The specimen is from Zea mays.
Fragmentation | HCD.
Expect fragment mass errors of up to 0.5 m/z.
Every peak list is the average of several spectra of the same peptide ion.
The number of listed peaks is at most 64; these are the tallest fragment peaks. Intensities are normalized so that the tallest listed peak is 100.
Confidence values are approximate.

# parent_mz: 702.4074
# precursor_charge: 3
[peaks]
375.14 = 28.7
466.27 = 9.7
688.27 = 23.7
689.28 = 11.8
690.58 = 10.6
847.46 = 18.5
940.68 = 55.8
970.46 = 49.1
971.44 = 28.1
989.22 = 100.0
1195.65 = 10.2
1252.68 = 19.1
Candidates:
1. KPSVTVIQGPKPGKPTDLSR (very likely)
Modifications: none | Formula: C93H161N27O28 | Bond coverage: 9 of 19
Explained peaks: 375.14 y3; 688.27 y6; 970.46 y9; 1195.65 y11; 1252.68 y12; 690.58 y13²⁺; 847.46 y16²⁺; 940.68 y18²⁺; 989.22 y19²⁺; 689.28 y6 isotope; 971.44 y9 isotope